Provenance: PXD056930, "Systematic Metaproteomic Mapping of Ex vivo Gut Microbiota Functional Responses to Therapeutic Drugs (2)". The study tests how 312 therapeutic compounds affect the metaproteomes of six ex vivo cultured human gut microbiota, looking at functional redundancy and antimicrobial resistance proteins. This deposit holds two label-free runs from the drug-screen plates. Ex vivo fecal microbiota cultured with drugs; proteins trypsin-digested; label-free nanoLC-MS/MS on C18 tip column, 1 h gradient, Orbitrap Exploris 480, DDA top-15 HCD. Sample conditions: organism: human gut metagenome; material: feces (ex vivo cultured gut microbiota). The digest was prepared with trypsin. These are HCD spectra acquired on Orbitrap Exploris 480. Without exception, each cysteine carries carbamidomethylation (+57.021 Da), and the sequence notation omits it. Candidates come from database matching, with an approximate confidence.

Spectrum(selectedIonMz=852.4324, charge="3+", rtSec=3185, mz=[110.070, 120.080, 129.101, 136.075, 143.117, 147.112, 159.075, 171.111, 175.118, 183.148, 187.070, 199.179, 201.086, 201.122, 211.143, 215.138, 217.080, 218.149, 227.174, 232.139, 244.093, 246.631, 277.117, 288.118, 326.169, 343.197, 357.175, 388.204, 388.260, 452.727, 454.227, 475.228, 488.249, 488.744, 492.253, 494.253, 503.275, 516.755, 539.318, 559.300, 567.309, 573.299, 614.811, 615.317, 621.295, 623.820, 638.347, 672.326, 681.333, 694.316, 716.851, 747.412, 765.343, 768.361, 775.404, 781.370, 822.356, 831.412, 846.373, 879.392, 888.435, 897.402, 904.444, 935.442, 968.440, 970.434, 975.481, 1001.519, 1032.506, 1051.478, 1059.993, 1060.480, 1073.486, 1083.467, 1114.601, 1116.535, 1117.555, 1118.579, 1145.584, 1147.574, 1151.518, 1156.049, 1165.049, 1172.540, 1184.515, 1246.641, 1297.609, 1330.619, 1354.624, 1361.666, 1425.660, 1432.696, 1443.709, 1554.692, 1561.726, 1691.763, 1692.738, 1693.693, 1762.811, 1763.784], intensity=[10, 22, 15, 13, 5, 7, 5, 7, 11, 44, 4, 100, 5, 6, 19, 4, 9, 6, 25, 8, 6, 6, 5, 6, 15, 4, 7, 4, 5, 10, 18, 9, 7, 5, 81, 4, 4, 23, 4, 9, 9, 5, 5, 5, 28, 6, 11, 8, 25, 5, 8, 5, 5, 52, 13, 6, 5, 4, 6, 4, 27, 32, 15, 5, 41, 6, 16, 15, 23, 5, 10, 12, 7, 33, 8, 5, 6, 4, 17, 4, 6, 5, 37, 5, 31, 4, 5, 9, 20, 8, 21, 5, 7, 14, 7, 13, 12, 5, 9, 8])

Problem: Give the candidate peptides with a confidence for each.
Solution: LIPIDQLAHEAGLTDAEFEPYGR
Confidence: secure, 99%

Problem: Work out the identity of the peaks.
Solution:
y1 +R: 175.118
y2 +G: 232.139
y4 +PY: 492.253
y4^2: 246.631
y5 +E: 621.295
y6 +F: 768.361
y7 +E: 897.402
y8 +A: 968.440
y9 +D: 1083.467
y10 +T: 1184.515
y11 +L: 1297.609
y12 +G: 1354.624
y13 +A: 1425.660
y14 +E: 1554.692
y15 +H: 1691.763
y15^2: 846.373
y16 +A: 1762.811
y19^2 +DQL: 1059.993
y20^2 +I: 1116.535
y21^2 +P: 1165.049
b2 +LI: 227.174
b19^2: 1032.506
y4-NH3: 475.228
y7-H2O: 879.392
y19-NH3^2: 1051.478
y21-H2O^2: 1156.049
a2: 199.179
int GL-CO: 143.117
int DA-CO: 159.075
int GL: 171.111
int IP-CO: 183.148
int DA: 187.070
int EA: 201.086
int IP: 211.143
int LT: 215.138
int TD: 217.080
int DQ: 244.093
int EF: 277.117
int TDA: 288.118
int PID: 326.169
int AGLT: 343.197
int IDQ: 357.175
int PIDQ: 454.227
int PIDQL: 567.309
int PIDQLA: 638.347
immonium H: 110.070
immonium F: 120.080
immonium Y: 136.075